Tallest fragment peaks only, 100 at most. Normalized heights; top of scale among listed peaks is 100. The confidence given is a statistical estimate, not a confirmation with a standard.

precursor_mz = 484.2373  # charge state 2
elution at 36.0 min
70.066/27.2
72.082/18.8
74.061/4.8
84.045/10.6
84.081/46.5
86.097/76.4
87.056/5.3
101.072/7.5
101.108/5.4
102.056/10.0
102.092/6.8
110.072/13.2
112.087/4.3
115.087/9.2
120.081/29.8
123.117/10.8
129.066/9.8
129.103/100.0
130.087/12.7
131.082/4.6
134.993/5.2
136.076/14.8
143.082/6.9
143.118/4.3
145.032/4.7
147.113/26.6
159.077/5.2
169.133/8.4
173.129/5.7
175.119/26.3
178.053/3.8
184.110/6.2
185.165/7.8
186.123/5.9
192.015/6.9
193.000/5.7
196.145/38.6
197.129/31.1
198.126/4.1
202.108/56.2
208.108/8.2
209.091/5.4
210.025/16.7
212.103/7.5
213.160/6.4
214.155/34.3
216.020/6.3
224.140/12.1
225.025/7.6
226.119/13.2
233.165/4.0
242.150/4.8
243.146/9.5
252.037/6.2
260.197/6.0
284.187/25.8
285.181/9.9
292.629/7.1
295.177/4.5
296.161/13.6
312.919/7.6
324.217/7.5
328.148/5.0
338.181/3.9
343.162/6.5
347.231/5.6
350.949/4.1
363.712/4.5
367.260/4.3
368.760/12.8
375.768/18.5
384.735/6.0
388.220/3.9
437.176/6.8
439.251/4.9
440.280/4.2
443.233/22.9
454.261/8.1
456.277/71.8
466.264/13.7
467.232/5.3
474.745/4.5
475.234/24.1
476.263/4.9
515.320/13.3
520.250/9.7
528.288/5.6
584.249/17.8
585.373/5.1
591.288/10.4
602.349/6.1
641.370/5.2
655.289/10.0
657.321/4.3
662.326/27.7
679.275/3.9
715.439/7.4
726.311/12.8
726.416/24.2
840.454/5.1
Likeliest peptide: QIAAFM(ox)DR
ID confidence: 0.99
Alternative assignments: none close
Elemental formula: C41H66N12O13S
Mass error: +0.8 ppm
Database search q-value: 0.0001
Observed mass: 966.460 Da
Stretches of unproven order: Q1-I2, M6-D7
Ion assignments: 175.119 (y1), 437.176 (y3), 584.249 (y4), 292.629 (y4++), 655.289 (y5), 328.148 (y5++), 242.150 (b2), 520.250 (y4-CH4SO), 591.288 (y5-CH4SO), 662.326 (y6-CH4SO), 224.140 (b2-H2O), 295.177 (b3-H2O), 296.161 (b3-NH3), 101.072 (a1), 214.155 (a2), 475.234 (precursor-H2O++), 84.045 (imm Q-NH3), 86.097 (imm L/I), 112.087 (imm R-NH3), 120.081 (imm F)

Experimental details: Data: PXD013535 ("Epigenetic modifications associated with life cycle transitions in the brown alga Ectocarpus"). In terms of species, the sample is from Ectocarpus siliculosus. The sample: strain: Ec32; material: histones from isolated nuclei; extract: acid-extracted histones, SDS-PAGE gel band, protease digest. The protease here was trypsin. Spectra were recorded on Q Exactive HF-X using HCD fragmentation.